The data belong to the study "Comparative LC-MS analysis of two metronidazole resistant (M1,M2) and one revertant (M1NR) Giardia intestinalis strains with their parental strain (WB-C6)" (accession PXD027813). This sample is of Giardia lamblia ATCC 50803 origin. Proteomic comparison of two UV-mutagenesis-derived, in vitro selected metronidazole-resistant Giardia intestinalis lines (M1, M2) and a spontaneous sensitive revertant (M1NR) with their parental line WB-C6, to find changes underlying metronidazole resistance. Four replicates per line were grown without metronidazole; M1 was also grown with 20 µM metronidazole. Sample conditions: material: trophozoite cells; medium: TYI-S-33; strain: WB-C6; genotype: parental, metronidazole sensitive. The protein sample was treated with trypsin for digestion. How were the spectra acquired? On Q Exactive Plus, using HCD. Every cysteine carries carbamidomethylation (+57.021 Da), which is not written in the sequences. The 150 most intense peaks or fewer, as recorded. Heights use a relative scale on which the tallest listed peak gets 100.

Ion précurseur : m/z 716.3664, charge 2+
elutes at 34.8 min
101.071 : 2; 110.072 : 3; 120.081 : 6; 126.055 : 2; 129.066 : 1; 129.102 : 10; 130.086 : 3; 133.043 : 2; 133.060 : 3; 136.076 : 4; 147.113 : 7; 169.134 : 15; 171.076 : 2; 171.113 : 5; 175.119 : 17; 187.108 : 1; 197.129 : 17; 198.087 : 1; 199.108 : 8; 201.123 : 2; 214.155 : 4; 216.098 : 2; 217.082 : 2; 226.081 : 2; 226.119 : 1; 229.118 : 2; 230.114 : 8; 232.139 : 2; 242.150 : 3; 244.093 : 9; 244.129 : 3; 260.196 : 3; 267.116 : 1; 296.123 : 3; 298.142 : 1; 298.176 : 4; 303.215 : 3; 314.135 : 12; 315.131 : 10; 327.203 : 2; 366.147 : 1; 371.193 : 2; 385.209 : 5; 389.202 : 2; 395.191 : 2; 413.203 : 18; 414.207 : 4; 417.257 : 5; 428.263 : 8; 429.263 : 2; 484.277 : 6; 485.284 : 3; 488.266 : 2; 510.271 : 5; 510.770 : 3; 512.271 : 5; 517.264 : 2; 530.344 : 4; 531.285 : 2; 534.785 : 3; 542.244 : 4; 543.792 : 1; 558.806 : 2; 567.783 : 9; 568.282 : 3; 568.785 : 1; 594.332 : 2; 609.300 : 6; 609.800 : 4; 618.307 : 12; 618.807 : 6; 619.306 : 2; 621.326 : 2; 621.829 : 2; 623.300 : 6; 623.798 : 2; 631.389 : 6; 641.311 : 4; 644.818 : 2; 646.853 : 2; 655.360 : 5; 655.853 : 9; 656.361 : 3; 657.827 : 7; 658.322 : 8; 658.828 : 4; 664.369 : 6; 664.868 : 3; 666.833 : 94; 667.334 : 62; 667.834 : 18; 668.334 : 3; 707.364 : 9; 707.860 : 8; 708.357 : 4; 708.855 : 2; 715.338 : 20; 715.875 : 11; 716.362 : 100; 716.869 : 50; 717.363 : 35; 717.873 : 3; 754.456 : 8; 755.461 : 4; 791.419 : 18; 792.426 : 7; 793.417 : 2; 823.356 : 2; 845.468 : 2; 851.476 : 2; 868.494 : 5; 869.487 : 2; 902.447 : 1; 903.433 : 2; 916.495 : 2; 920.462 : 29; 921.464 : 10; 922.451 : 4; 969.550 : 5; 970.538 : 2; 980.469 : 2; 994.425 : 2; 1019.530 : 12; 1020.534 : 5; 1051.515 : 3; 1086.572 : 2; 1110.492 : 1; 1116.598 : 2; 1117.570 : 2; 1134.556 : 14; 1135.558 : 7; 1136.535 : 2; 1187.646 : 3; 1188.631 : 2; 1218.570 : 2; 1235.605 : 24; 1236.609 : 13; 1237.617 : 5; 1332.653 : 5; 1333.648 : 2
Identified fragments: 175.119 = y1 +R, 303.215 = y2 +K, 417.257 = y3 +N, 530.344 = y4 +I, 631.389 = y5 +T, 791.419 = y6 +C, 920.462 = y7 +E, 1019.530 = y8 +V, 510.271 = y8++, 1134.556 = y9 +D, 567.783 = y9++, 1235.605 = y10 +T, 618.307 = y10++, 1332.653 = y11 +P, 666.833 = y11++, 197.129 = b2 +VP, 298.176 = b3 +T, 413.203 = b4 +D, 512.271 = b5 +V, 641.311 = b6 +E, 902.447 = y7-H2O, 903.433 = y7-NH3, 1218.570 = y10-NH3, 609.300 = y10-H2O++, 657.827 = y11-H2O++, 658.322 = y11-NH3++, 395.191 = b4-H2O, 623.300 = b6-H2O, 169.134 = a2, 385.209 = a4, 484.277 = a5, 707.364 = precursor-H2O++, 716.362 = precursor++, 171.113 = int(PT-CO), 199.108 = int(PT), 201.123 = int(VE-CO), 217.082 = int(TD), 229.118 = int(VE), 296.123 = int(PTD-H2O), 314.135 = int(PTD), 542.244 = int(PTDVE), 133.043 = C(cam) immonium, 414.207 = b4 isotope, 485.284 = a5 isotope, 510.770 = y8++ isotope, 568.282 = y9++ isotope, 568.785 = y9++ 2nd isotope, 609.800 = y10-H2O++ isotope, 618.807 = y10++ isotope, 619.306 = y10++ 2nd isotope, 658.828 = y11-NH3++ isotope, 667.334 = y11++ isotope, 667.834 = y11++ 2nd isotope, 668.334 = y11++ 3rd isotope, 707.860 = precursor-H2O++ isotope, 708.357 = precursor-H2O++ 2nd isotope, 708.855 = precursor-H2O++ 3rd isotope, 716.869 = precursor++ isotope, 792.426 = y6 isotope, 921.464 = y7 isotope, 1020.534 = y8 isotope, 1135.558 = y9 isotope, 1236.609 = y10 isotope, 1237.617 = y10 2nd isotope, 1333.648 = y11 isotope
Proposed peptide: VPTDVECTINKR
ID confidence: very strong
Mods: only the fixed ones | Matched intensity: 72% | From protein: Ribosomal protein L6 (GL50803_0017056, A8BNT5) | Protein positions: 11-22 | Protein's organism: Giardia intestinalis
Probable second peptide in the scan: DQAFTNPTKPVGR (2+, m/z 715.87): 232.139 = y2, 244.093 = b2, 315.131 = b3, 428.263 = y4, 754.456 = y7, 868.494 = y8, 969.550 = y9, 1187.646 = y11